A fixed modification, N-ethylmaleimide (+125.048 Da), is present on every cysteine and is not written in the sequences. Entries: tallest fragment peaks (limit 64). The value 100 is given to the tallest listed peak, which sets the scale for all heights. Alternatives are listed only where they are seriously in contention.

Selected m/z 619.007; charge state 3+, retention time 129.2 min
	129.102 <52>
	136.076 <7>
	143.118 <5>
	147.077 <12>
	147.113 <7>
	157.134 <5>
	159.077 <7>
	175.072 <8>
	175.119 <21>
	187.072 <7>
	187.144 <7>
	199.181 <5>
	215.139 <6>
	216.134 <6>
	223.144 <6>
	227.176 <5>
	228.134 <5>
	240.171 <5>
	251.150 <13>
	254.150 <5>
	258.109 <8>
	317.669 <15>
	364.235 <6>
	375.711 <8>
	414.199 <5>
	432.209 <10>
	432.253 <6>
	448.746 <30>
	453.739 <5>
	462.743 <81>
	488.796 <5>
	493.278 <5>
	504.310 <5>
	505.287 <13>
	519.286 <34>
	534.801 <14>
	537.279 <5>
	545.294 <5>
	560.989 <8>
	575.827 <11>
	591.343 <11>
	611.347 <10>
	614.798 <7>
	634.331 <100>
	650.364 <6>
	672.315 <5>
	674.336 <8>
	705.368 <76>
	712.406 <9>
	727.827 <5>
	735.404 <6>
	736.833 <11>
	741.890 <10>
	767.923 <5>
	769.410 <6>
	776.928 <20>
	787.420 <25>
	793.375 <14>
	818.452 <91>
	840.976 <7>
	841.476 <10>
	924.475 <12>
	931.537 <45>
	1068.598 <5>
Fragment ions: 175.119 y1; 537.279 y4; 634.331 y5; 317.669 y5²⁺; 705.368 y6; 818.452 y7; 931.537 y8; 1068.598 y9; 534.801 y9²⁺; 591.343 y10²⁺; 712.406 y12²⁺; 776.928 y13²⁺; 840.976 y14²⁺; 560.989 y14³⁺; 175.072 b2; 432.209 b4; 545.294 b5; 674.336 b6; 787.420 b7; 924.475 b8; 462.743 b8²⁺; 519.286 b9²⁺; 575.827 b10²⁺; 611.347 b11²⁺; 767.923 y13-H2O²⁺; 414.199 b4-H2O; 769.410 b7-H2O; 453.739 b8-H2O²⁺; 147.077 a2; 199.181 internal-LL-CO; 216.134 internal-SK; 227.176 internal-LL; 251.150 internal-LH; 364.235 internal-LHL; 493.278 internal-LELH; 136.076 imm(Y); 841.476 y14²⁺ M+1
ID: SSKELELHLLAPYQAR
Chance of being right: 99%
Modified residues: none | Calculated monoisotopic mass: 1853.9999 Da | Explained intensity: 74% | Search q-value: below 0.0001 | Species: Drosophila melanogaster | Order not shown by the fragments: Y13-A15

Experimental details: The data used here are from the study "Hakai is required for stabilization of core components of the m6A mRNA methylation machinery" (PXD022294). Taxon: Drosophila melanogaster. Sample conditions: strain: S2R+; material: cells; genotype: control knockdown (lacZ dsRNA). For digestion, trypsin was used. Acquired on Q Exactive Plus with HCD.